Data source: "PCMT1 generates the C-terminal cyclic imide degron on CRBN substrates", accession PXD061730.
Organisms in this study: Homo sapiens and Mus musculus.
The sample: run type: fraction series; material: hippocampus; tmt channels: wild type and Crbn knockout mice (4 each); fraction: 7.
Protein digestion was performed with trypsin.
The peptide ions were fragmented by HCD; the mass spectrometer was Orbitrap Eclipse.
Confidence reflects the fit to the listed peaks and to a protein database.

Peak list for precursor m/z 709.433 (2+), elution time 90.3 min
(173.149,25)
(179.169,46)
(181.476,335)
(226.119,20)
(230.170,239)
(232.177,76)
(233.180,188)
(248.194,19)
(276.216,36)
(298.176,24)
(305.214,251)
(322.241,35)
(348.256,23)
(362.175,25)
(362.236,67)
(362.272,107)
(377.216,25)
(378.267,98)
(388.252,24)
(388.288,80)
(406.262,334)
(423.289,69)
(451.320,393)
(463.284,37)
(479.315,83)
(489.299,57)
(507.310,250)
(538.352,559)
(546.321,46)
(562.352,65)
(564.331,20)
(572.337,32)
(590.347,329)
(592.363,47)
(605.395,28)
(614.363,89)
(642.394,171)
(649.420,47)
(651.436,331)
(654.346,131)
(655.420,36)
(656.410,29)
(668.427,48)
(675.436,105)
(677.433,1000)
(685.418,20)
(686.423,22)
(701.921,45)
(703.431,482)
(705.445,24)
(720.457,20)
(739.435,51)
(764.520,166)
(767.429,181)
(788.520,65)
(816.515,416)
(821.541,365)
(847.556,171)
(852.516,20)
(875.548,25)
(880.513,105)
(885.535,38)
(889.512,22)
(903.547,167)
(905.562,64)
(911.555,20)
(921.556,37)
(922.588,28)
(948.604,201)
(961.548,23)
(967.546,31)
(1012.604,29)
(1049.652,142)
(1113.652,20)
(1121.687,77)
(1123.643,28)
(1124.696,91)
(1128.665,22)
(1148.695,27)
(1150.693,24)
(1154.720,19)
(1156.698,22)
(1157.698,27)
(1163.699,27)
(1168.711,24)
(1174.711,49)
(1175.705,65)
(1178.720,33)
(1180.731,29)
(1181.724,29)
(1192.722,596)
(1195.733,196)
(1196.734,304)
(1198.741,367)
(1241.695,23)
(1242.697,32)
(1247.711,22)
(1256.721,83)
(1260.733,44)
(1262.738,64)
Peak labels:
305.214,intact tag
362.175,int. TM[Oxidation]L
378.267,a1
406.262,b1
451.320,y1
479.315,a2
489.299,b2-H2O
507.310,b2
538.352,y2
590.347,b3-CH4SO
651.436,y3
654.346,b3
677.433,prec-CH4SO++
703.431,b4-CH4SO
739.435,a4
764.520,y4
767.429,b4
816.515,b5-CH4SO
847.556,y5-CH4SO
852.516,a5
880.513,b5
903.547,b6-CH4SO
911.555,y5
948.604,y6-CH4SO
967.546,b6
1012.604,y6
Likeliest peptide: [TMTpro]-TTM[Oxidation]LLSK[TMTpro]
Estimated probability: 0.99
Could also be: none
Modified residues: a TMTpro tag on the N-terminus, oxidation on M3 and a TMTpro tag on K7
Theoretical neutral mass: 1416.8507 Da
Backbone bonds with an ion: 6 of 6
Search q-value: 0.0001
Order not fixed by the main ion series: none